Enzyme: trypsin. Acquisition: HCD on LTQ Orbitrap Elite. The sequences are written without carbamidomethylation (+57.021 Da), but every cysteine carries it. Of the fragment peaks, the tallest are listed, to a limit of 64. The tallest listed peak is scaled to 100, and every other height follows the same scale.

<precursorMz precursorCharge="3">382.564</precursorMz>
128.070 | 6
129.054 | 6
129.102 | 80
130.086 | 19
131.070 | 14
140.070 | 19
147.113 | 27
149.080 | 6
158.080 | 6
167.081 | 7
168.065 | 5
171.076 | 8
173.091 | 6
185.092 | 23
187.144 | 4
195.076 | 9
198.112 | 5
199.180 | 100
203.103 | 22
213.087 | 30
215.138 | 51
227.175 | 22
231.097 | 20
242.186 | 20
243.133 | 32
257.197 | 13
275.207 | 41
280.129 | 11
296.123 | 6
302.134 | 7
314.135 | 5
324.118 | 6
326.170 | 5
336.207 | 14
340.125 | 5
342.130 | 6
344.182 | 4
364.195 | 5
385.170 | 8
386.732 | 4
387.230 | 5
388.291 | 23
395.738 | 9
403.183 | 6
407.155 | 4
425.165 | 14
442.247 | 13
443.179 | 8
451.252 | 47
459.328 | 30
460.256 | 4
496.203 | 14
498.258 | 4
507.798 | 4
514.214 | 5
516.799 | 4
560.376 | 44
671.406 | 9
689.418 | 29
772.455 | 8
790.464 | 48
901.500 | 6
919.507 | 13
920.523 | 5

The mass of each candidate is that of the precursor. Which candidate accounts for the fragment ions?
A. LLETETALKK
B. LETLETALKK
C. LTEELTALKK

Chosen: A (LLETETALKK). Match counts for b and y ions: 12 for A, 9 for B and 8 for C.

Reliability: secure
Peak labels:
| m/z | ion |
|---|---|
| 147.113 | y1 |
| 275.207 | y2 |
| 388.291 | y3 |
| 459.328 | y4 |
| 560.376 | y5 |
| 689.418 | y6 |
| 790.464 | y7 |
| 395.738 | y7(2+) |
| 919.507 | y8 |
| 460.256 | y8(2+) |
| 516.799 | y9(2+) |
| 227.175 | b2 |
| 129.102 | y1-18 |
| 130.086 | y1-17 |
| 257.197 | y2-18 |
| 671.406 | y6-18 |
| 336.207 | y6-18(2+) |
| 772.455 | y7-18 |
| 386.732 | y7-18(2+) |
| 901.500 | y8-18 |
| 451.252 | y8-18(2+) |
| 507.798 | y9-18(2+) |
| 199.180 | a2 |
| 173.091 | int. TA |
| 203.103 | int. ET-28 |
| 213.087 | int. ET-18 |
| 215.138 | int. LE-28 |
| 231.097 | int. ET |
| 242.186 | int. LK |
| 243.133 | int. LE |
| 302.134 | int. ETA |
| 326.170 | int. LET-18 |
| 344.182 | int. LET |
| 403.183 | int. TETA |